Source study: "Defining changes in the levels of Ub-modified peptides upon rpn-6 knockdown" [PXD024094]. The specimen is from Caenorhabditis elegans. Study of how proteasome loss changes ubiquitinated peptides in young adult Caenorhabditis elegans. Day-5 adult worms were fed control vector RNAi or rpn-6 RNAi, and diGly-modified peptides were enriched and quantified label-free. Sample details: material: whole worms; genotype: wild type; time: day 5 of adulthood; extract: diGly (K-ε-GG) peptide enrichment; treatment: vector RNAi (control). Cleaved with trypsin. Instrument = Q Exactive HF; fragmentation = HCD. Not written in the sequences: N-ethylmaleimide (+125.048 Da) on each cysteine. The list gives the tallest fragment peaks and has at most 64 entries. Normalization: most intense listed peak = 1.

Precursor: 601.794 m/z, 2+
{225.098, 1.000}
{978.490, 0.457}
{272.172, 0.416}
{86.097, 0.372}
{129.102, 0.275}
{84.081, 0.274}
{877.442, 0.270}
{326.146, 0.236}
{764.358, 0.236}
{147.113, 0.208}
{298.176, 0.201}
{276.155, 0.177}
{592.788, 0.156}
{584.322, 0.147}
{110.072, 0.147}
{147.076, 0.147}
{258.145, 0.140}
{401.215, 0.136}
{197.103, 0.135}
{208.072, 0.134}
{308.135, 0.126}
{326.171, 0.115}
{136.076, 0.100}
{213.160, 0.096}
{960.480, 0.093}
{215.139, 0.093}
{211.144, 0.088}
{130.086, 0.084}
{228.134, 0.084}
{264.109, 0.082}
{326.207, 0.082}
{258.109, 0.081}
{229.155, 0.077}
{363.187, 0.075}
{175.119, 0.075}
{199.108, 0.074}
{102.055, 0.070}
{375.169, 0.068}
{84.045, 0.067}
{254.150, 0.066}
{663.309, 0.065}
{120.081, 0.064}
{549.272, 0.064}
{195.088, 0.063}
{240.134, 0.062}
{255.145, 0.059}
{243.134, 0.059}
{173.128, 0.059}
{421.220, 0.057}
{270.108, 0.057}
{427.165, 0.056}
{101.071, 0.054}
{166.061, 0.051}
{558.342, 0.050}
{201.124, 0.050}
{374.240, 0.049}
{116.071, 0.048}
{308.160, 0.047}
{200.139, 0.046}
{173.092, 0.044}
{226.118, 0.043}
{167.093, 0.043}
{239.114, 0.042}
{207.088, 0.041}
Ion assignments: 175.119 is y1; 272.172 is y2; 401.215 is y3; 663.309 is y5; 764.358 is y6; 877.442 is y7; 978.490 is y8; 225.098 is b2; 326.146 is b3; 255.145 is y2-NH3; 960.480 is y8-H2O; 549.272 is y9-H2O 2+; 207.088 is b2-H2O; 308.135 is b3-H2O; 421.220 is b4-H2O; 197.103 is a2; 592.788 is prec-H2O 2+; 215.139 is internal TI; 239.114 is internal HT; 84.045 is imm. E-H2O; 86.097 is imm. L/I; 102.055 is imm. E; 110.072 is imm. H; 120.081 is imm. F
Peptide: SHTITFDEPR
Confidence: 99%
Mods: none
Formula: C52H79N15O18
Calculated mass: 1201.5728 Da
Backbone bonds with an ion: 7 of 9
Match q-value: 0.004
Protein's organism: Caenorhabditis elegans